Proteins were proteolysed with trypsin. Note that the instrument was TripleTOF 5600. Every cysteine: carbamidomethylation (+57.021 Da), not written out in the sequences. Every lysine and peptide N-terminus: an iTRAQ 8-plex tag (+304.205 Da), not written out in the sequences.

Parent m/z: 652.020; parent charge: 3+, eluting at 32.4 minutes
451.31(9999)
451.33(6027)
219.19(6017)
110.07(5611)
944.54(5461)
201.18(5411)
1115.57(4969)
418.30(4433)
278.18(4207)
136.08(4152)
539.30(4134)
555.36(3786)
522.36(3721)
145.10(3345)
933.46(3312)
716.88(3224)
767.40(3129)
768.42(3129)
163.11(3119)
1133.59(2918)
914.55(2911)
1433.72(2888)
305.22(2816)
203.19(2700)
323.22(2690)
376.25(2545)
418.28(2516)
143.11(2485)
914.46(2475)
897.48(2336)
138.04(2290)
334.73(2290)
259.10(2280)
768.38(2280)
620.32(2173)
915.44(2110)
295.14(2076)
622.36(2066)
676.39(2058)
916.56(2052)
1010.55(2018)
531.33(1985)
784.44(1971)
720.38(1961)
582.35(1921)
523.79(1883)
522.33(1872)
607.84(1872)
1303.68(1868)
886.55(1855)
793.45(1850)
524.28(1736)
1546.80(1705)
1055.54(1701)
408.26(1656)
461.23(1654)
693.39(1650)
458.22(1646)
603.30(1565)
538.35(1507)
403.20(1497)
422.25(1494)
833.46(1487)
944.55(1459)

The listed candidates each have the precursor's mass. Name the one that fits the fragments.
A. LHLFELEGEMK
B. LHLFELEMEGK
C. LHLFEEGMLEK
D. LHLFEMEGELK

Answer: A

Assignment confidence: firm, 99%
Assignments:
m/z 110.07: imm(H)
m/z 278.18: b2++
m/z 305.22: whole tag
m/z 334.73: b3++
m/z 408.26: b4++
m/z 418.30: b1
m/z 451.31: y1
m/z 555.36: b2
m/z 582.35: y2
m/z 622.36: b8++
m/z 693.39: y3-H2O
m/z 768.42: y4
m/z 897.48: y5
m/z 916.56: a5
m/z 944.55: b5
m/z 1010.55: y6